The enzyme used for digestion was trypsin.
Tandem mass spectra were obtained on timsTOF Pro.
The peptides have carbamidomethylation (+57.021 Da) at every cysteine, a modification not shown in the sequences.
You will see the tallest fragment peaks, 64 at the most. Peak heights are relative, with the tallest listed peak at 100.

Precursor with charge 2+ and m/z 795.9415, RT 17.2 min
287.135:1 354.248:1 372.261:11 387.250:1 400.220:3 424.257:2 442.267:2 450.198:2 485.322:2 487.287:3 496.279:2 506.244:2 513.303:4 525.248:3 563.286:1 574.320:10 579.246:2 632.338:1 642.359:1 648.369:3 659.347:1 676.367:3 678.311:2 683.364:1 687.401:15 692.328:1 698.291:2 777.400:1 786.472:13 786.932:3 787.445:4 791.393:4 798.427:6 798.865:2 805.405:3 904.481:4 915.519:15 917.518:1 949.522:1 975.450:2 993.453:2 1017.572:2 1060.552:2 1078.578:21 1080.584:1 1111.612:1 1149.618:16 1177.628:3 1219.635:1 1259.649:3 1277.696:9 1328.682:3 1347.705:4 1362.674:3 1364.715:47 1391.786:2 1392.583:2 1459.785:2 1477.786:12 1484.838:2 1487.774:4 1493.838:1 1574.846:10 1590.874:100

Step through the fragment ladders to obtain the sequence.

The precursor ion (m/z 795.9415, charge 2+) has a neutral mass of 1589.868 Da.

y series, C-terminal end first, starting from the mass of water plus a proton (19.018):
y ion 372.261: +353.243 = an unread stretch
y ion 487.287: +115.026 = D
y ion 574.320: +87.033 = S
y ion 687.401: +113.081 = L/I
y ion 786.472: +99.071 = V
y ion 915.519: +129.047 = E
y ion 1078.578: +163.059 = Y
y ion 1149.618: +71.040 = A
y ion 1364.715: +215.097 = a gap that fits N + T, or Q + S (order open)
y ion 1477.786: +113.071 = L/I
Taking the last y ion from MH+ leaves 113.09 = L/I

b-ion ladder, read starting at the N-terminus, from a single proton (1.007):
b ion 442.267: +441.260 = an unread stretch
b ion 513.303: +71.036 = A
b ion 676.367: +163.064 = Y
b ion 805.405: +129.038 = E
b ion 904.481: +99.076 = V
b ion 1017.572: +113.091 = L/I
b ion 1219.635: +202.063 = a gap that fits A + M, or D + S (order open)
Mass difference, last b ion to MH+ minus H2O: 353.23 = an unread stretch

Putting the steps together: LL<gap 215.097>AYEVLSD<gap 353.243>. This is not a full sequence. I and L are not distinguished.

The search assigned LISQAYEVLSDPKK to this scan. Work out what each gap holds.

215.097: SQ, 215.091 by calculation
353.243: PKK, 353.243 by calculation
Whole peptide: calculated 1589.866 Da, measured 1589.868.

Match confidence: 99%
Fragment matches:
ion	m/z
int SQA	287.135
y3-H2O	354.248
y3	372.261
int ISQA	400.220
b4-H2O	424.257
b4	442.267
int SQAY	450.198
y4	487.287
b5-NH3	496.279
b5	513.303
y5	574.320
a6	648.369
b6-NH3	659.347
b6	676.367
y6	687.401
y7	786.472
parent-H2O(2+)	786.932
b7	805.405
b8	904.481
y8	915.519
b9	1017.572
y9-H2O	1060.552
y9	1078.578
y10	1149.618
b11	1219.635
y11-H2O	1259.649
y12	1364.715
y13-H2O	1459.785
y13	1477.786
parent	1590.874